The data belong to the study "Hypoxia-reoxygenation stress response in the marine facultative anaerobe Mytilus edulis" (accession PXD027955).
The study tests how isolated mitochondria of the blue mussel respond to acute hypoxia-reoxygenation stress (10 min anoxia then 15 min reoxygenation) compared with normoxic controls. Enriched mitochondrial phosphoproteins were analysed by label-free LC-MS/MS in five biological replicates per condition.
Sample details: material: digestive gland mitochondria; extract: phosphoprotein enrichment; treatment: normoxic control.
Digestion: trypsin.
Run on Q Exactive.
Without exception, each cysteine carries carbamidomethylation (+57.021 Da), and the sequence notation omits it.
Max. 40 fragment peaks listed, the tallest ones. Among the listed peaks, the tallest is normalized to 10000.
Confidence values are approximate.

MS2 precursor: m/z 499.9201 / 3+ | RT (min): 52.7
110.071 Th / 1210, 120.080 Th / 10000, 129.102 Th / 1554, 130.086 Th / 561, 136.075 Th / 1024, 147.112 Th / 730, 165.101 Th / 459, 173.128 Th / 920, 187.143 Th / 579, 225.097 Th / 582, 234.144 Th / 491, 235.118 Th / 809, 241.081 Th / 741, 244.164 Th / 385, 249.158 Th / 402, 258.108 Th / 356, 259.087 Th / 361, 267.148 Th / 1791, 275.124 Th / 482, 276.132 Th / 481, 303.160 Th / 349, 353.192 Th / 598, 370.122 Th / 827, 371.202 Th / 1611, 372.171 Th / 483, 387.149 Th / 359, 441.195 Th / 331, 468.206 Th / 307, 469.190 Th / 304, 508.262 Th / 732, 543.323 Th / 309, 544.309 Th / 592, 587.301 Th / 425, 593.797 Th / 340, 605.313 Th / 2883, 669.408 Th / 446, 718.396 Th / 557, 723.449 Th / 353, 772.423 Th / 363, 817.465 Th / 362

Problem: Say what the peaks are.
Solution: y_1 +K at 147.112 | y_2 +S at 234.144 | y_3 +H at 371.202 | y_4 +H at 508.262 | y_5 +P at 605.313 | y_5(2+) at 303.160 | y_6 +L at 718.396 | y_7 +V at 817.465 | y_1-H2O at 129.102 | y_1-NH3 at 130.086 | y_3-H2O at 353.192 | y_5-H2O at 587.301 | y_10-NH3(2+) at 593.797 | a_2 at 267.148 | int(HS) at 225.097 | int(PH) at 235.118 | int(QE) at 258.108 | int(HH) at 275.124 | int(FQ) at 276.132 | int(QEE) at 387.149 | imm H at 110.071 | imm F at 120.080

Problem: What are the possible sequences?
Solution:
1. FFQEEVLPHHSK (99%)